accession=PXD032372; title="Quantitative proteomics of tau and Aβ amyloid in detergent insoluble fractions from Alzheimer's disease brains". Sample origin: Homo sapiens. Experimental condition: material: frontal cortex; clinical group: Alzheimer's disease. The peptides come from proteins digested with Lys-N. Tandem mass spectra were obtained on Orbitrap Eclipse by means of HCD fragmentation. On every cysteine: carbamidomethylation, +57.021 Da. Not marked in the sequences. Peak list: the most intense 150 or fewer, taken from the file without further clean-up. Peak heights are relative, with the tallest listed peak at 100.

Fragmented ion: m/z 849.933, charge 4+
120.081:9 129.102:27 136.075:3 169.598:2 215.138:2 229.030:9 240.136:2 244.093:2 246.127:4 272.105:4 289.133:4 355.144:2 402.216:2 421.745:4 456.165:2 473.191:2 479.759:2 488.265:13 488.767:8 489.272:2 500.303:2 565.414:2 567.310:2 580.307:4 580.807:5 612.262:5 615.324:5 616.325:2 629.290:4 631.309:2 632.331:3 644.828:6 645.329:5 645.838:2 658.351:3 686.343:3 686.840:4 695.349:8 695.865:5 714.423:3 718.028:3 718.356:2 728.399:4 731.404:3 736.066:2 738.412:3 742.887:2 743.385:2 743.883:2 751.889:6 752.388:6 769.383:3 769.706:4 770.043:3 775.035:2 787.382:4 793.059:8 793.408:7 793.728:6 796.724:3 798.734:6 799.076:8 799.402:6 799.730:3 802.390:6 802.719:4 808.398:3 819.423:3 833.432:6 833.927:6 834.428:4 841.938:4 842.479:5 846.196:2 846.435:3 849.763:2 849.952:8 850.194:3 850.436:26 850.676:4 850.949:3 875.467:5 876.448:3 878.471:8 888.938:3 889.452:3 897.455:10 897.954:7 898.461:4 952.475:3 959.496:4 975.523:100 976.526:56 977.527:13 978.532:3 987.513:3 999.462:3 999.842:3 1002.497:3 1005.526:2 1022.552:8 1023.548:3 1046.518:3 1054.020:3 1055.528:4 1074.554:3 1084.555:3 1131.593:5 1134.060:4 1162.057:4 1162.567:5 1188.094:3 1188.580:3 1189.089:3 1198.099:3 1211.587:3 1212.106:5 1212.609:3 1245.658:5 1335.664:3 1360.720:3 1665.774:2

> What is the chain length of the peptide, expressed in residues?
It contains 29 residues.

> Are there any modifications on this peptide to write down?
None.

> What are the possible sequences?
KCIGGVIFFHETLYQKDDNGVPFVRTIQD 99%

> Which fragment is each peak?
975.523	y8
976.526	y8 M+1
488.265	y8(2+)
977.527	y8 M+2
897.455	b15(2+)
120.081	immonium F
488.767	y8(2+) M+1
695.349	b12(2+)
878.471	y7
1022.552	b9
897.954	b15(2+) M+1
793.408	y14-18(2+)
751.889	b13(2+)
833.432	b14(2+)
752.388	b13(2+) M+1
833.927	b14(2+) M+1
802.390	y14(2+)
644.828	b11(2+)
875.467	b8
1162.567	b20(2+) M+1
1245.658	y11
1131.593	y10
615.324	b6
645.329	b11(2+) M+1
580.807	b10(2+) M+1
272.105	b2-17
580.307	b10(2+)
728.399	b7
834.428	b14(2+) M+2
898.461	b15(2+) M+2
1162.057	b20(2+)
289.133	b2
686.840	b12-17(2+)
632.331	y5
1023.548	b9 M+1
731.404	y6
978.532	y8 M+3
1188.094	y20(2+)
136.075	immonium Y
1211.587	b21(2+)
889.452	b23(3+)
718.028	b18(3+)
1046.518	y18-17(2+)
686.343	b12-18(2+)
888.938	b15-17(2+)
402.216	b3
1005.526	b9-17
775.035	b20(3+)
743.883	b13-17(2+) M+1
743.385	b13-17(2+)
616.325	b6 M+1
742.887	b13-18(2+)
718.356	b18(3+) M+1
244.093	y2-18
479.759	y8-17(2+)
489.272	y8(2+) M+2
215.138	internal TL

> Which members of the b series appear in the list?
b2, b3, b6, b7, b8, b9, b10, b11, b12, b13, b14, b15, b18, b20, b21 and b23.

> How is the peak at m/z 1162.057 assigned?
The peak at m/z 1162.057 is b20(2+): the first 20 residues (KCIGGVIFFHETLYQKDDNG), charge 2+.